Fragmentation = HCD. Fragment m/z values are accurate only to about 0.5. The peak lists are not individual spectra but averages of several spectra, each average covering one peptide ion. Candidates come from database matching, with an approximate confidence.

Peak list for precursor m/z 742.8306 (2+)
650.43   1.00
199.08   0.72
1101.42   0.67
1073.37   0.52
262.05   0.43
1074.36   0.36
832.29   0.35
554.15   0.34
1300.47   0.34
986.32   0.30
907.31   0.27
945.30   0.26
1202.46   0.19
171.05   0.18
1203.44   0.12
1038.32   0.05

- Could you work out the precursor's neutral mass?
  It comes to 1483.647 Da, via (m/z − 1.00728) × 2.

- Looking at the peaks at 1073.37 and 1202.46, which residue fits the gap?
  Gap of 129.09 observed, consistent with residue mass 129.04 for glutamate (E).

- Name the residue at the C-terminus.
  It is lysine (K).

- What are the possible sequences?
  GQPEGALYDYEDK
Confidence in the match: 99%

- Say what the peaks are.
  {"262.05": "y_2", "554.15": "y_4", "832.29": "y_6", "945.30": "y_7", "1073.37": "y_9", "1202.46": "y_10", "650.43": "y_11(2+)", "1074.36": "y_9 isotope", "1203.44": "y_10 isotope"}

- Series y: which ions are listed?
  y2, y4, y6, y7, y9, y10 and y11.

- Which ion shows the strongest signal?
  That peak, m/z 650.43, is y_11(2+): the last 11 residues (PEGALYDYEDK), charge 2+.

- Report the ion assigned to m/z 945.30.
  That peak, m/z 945.30, is y_7: the last 7 residues (LYDYEDK), charge 1+.